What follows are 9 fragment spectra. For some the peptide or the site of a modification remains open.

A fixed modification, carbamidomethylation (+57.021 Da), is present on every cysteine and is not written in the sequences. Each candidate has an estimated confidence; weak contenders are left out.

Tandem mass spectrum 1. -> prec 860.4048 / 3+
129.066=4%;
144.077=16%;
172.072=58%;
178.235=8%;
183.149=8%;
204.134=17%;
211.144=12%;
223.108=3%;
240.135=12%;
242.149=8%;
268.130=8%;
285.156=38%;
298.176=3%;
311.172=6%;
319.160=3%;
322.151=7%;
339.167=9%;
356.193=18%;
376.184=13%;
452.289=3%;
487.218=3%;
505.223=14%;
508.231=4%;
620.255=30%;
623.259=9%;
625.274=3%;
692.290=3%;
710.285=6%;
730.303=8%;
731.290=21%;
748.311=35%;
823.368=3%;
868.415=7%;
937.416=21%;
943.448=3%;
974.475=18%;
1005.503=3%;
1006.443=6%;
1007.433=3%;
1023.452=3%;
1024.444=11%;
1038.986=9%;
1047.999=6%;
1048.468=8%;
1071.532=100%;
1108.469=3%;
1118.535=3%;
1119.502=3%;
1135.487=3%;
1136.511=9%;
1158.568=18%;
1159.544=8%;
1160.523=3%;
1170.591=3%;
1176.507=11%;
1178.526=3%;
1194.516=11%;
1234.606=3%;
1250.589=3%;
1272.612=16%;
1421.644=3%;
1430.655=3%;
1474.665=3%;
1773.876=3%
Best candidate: [+43.0058]-QLAEPSHWDSLNSPLIQDEGDGK
P(correct): 0.90
Monoisotopic mass: 2578.1936 Da
Residues the ladder does not order: P5-S10, G22-K23
Fragment assignments: 204.134 y2, 319.160 y3, 376.184 y4, 505.223 y5, 620.255 y6, 748.311 y7, 974.475 y9, 1071.532 y10, 1158.568 y11, 1272.612 y12, 1047.999 y19++, 172.072 b1, 285.156 b2, 356.193 b3, 1194.516 b10, 1421.644 b12, 487.218 y5-H2O, 730.303 y7-H2O, 731.290 y7-NH3, 1038.986 y19-H2O++, 268.130 b2-NH3, 339.167 b3-NH3, 1176.507 b10-H2O, 144.077 a1, 183.149 int. PL-CO, 211.144 int. PL, 242.149 int. IQ, 298.176 int. SPL, 322.151 int. PSH, 452.289 int. PLIQ, 508.231 int. PSHW, 623.259 int. PSHWD, 710.285 int. PSHWDS

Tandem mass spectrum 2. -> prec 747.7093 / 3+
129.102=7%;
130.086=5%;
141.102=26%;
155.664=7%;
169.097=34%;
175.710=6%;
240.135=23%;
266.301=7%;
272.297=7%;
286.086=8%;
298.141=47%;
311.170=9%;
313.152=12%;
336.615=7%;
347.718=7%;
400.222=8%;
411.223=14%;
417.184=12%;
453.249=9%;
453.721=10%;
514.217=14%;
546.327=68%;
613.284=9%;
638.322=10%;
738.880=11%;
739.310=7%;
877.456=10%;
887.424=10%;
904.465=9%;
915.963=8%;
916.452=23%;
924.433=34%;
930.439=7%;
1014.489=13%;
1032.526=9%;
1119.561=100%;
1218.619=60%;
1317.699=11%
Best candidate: PAELPADTEVVSEDELPSSKK
P(correct): 0.90
Monoisotopic mass: 2240.1060 Da
Protein match: Pre-mRNA-processing factor 39 isoform X1 (LOC113504863, A0A7E5WSK8)
Organism: Trichoplusia ni
Residues the ladder does not order: P1-A2, P5-E9, E13-L16, P17-K21
Fragment assignments: 546.327 y5, 1032.526 y9, 1119.561 y10, 1218.619 y11, 1317.699 y12, 915.963 y17++, 169.097 b2, 298.141 b3, 411.223 b4, 924.433 b9, 129.102 y1-H2O, 130.086 y1-NH3, 141.102 a2, 400.222 int. PSSK, 514.217 int. PADTE, 613.284 int. PADTEV

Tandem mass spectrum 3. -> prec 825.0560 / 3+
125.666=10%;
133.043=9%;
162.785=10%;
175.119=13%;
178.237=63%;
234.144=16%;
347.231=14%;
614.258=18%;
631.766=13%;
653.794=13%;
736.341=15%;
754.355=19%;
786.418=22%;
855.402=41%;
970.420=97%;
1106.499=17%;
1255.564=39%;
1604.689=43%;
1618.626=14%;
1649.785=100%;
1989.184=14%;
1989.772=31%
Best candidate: KPQDGLFTGCIDAVDTSNNTYR with an M+1 precursor
P(correct): 0.90
Monoisotopic mass: 2471.1387 Da
Residues the ladder does not order: K1-F7, T8-I11, D12-V14, S17-Y21
Fragment assignments: 175.119 y1, 754.355 y6, 855.402 y7, 970.420 y8, 1255.564 y11, 786.418 b7, 736.341 y6-H2O, 133.043 imm. C(cam)

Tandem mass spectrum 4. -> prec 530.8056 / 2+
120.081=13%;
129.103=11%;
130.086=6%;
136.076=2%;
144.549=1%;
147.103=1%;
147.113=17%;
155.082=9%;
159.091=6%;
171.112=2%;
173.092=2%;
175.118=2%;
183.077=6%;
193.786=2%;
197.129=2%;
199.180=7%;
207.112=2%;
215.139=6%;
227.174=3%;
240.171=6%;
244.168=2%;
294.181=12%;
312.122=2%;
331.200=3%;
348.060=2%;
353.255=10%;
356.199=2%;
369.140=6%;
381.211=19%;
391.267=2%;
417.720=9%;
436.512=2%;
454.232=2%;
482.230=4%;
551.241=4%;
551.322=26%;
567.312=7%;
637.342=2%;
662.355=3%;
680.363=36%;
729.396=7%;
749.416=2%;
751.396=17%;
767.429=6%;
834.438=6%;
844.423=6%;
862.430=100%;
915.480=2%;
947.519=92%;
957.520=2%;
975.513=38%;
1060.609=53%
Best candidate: LLT[-18.0106]AEGISFK
P(correct): 0.90
Monoisotopic mass: 1059.5964 Da
Protein match: glutamate synthase (NADH) (LOC113502498, A0A7E5WIC2)
Organism: Trichoplusia ni
Residues the ladder does not order: none
Fragment assignments: 147.113 y1, 294.181 y2, 381.211 y3, 551.322 y5, 680.363 y6, 751.396 y7, 834.438 y8, 417.720 y8++, 947.519 y9, 227.174 b2, 567.312 b6, 767.429 b8, 129.103 y1-H2O, 130.086 y1-NH3, 662.355 y6-H2O, 749.416 b8-H2O, 199.180 a2, 1060.609 parent, 155.082 int. T[-18.0106]A, 171.112 int. GI, 197.129 int. LT[-18.0106], 120.081 imm. F

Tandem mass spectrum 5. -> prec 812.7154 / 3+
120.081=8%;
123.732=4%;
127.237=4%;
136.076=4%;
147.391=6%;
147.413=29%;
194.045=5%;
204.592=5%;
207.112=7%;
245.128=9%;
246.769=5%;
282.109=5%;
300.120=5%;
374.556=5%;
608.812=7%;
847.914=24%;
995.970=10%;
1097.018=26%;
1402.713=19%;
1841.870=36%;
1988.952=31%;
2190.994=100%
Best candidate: FPSDFFYEGSLQNGVSAEERR with an M+1 precursor
P(correct): 0.90
Monoisotopic mass: 2434.1190 Da
Residues the ladder does not order: F1-P2, S3-D4, Y7-E8, G9-R21
Fragment assignments: 1402.713 y13, 847.914 y15++, 1841.870 y16, 1988.952 y17, 2190.994 y19, 245.128 b2, 282.109 int. PSD-H2O, 300.120 int. PSD, 120.081 imm. F, 136.076 imm. Y

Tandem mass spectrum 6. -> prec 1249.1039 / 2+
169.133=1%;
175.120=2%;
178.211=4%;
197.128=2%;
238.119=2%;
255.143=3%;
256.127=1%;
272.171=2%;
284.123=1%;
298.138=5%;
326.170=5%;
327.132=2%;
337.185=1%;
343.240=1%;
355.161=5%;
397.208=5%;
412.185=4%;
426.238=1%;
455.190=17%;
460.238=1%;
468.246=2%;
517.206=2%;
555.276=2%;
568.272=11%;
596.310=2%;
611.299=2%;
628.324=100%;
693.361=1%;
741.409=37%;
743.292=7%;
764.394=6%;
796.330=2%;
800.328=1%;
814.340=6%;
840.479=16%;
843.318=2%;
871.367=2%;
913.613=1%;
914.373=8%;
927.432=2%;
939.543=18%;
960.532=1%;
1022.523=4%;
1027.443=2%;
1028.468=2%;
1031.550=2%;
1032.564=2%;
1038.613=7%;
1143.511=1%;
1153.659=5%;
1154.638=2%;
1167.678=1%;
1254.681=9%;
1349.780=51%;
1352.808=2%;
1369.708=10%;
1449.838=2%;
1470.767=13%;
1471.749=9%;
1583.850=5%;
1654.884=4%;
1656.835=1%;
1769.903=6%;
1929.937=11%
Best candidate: [+43.0058]-GPEQLCDALTDSEVVVIPAGMPR
P(correct): 0.85
Monoisotopic mass: 2496.1989 Da
Protein match: Malate dehydrogenase (LOC113495992, A0A7E5VRR1)
Organism: Trichoplusia ni
Residues the ladder does not order: G1-E3, P18-A19, G20-M21
Fragment assignments: 175.120 y1, 272.171 y2, 460.238 y4, 628.324 y6, 741.409 y7, 840.479 y8, 939.543 y9, 1038.613 y10, 1167.678 y11, 1254.681 y12, 1369.708 y13, 1470.767 y14, 1583.850 y15, 1654.884 y16, 1769.903 y17, 1929.937 y18, 327.132 b3, 455.190 b4, 568.272 b5, 843.318 b7, 914.373 b8, 1027.443 b9, 255.143 y2-NH3, 611.299 y6-NH3, 355.161 int. PEQ, 468.246 int. PEQL, 517.206 int. QLCD

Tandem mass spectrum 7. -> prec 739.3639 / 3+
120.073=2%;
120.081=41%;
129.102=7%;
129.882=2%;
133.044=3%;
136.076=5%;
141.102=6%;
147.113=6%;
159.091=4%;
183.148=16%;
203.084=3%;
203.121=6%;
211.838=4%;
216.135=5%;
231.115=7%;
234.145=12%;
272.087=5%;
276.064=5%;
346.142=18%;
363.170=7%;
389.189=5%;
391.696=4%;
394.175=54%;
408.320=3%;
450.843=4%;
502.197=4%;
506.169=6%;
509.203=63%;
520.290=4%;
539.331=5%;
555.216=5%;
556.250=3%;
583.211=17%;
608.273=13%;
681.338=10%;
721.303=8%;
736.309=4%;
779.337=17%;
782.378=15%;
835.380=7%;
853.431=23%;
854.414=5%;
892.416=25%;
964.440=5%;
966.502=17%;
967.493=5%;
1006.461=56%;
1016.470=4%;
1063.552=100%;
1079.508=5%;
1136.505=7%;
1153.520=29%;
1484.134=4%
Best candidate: [+43.0058]-GSEEHPVINFPLATHFSYK
P(correct): 0.60
Fragment assignments: 147.113 y1, 681.338 y5, 782.378 y6, 391.696 y6++, 853.431 y7, 966.502 y8, 1063.552 y9, 583.211 b5, 779.337 b7, 892.416 b8, 1006.461 b9, 1153.520 b10, 129.102 y1-H2O, 1136.505 b10-NH3, 555.216 a5, 520.290 int. PLATH, 120.081 imm. F, 136.076 imm. Y

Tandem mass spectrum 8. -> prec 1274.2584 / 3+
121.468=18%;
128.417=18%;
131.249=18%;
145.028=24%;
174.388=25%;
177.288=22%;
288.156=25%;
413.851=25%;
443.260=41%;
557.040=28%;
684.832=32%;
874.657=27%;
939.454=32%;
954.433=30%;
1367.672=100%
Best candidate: ENAN[+0.9840]DVEPSEASDTQIQLPGLENPPETELEEPQAK with an M+1 precursor
P(correct): 0.20
Next best: EN[+0.9840]ANDVEPSEASDTQIQLPGLENPPETELEEPQAK with an M+1 precursor, 0.20; ENANDVEPSEASDTQIQ[+0.9840]LPGLENPPETELEEPQAK with an M+1 precursor, 0.05; ENANDVEPSEASDTQ[+0.9840]IQLPGLENPPETELEEPQAK with an M+1 precursor, 0.05
Fragment assignments for the leading candidate: 443.260 y4, 1367.672 y12, 939.454 y17++

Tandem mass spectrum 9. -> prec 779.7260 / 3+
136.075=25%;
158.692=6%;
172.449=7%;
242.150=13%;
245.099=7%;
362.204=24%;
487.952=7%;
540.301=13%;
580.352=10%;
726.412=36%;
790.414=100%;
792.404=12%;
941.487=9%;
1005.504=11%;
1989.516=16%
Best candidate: LQQPITLDVYCSQPM[+15.9949]AITGGK with an M+1 precursor
P(correct): 0.85
Monoisotopic mass: 2335.1552 Da
Protein match: Tripeptidyl-peptidase 2 (LOC113501996, A0A7E5WG84)
Organism: Trichoplusia ni
Residues the ladder does not order: L1-Q2, Q3-I5, T6-C11, S12-Q13, P14-I17, T18-K21
Fragment assignments: 362.204 y4, 790.414 y8, 1005.504 y10, 242.150 b2, 580.352 b5, 726.412 y8-CH4SO, 540.301 int. PITLD, 136.075 imm. Y

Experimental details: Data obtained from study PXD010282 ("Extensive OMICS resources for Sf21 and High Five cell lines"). Species listed for the study: Spodoptera frugiperda and Trichoplusia ni. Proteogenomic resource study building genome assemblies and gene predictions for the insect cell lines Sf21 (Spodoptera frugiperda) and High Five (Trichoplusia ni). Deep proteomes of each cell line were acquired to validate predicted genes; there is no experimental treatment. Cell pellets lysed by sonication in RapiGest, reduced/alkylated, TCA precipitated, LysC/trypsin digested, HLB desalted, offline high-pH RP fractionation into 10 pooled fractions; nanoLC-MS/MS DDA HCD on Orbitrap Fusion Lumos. The protein sample was treated with trypsin for digestion. Fragment m/z values are singly charged equivalents where a charge could be assigned, and as recorded otherwise.